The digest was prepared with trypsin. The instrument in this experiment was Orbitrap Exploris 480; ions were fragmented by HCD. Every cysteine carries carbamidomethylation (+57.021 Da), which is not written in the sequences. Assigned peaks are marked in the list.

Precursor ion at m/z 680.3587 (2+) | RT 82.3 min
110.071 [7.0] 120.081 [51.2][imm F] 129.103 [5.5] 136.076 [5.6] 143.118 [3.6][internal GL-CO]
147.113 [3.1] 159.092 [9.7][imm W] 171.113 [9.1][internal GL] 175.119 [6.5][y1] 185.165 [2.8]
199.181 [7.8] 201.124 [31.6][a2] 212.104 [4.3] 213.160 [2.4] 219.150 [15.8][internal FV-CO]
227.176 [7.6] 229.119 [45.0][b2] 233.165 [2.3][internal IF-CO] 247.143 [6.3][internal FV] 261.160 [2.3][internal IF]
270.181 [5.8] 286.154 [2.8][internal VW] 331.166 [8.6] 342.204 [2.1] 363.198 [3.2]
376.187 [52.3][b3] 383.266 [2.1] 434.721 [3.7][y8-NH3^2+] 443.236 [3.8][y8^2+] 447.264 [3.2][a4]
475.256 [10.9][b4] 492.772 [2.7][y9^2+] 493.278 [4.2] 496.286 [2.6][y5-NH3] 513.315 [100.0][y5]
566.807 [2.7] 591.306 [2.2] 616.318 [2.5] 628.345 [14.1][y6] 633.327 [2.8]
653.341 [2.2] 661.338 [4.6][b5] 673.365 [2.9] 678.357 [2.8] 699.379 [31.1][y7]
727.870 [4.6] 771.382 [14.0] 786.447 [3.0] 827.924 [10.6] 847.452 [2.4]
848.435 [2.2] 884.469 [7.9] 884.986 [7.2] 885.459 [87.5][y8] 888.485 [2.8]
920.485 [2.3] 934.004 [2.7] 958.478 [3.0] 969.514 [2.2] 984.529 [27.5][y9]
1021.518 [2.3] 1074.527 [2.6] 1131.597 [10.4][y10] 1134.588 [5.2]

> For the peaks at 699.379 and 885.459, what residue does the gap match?
Taking the difference yields 186.080, in agreement with tryptophan (W), residue mass 186.079.

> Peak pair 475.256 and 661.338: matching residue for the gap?
Measured gap 186.082 versus residue mass 186.079: a match to tryptophan (W).

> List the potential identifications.
DIFVWADPGLAR (0.99)

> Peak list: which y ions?
y1, y5, y6, y7, y8, y9 and y10.

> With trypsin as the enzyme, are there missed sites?
None.

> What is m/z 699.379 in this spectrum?
The identity of the m/z 699.379 peak is y7: the last 7 residues (ADPGLAR), charge 1+.

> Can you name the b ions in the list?
b2, b3, b4 and b5.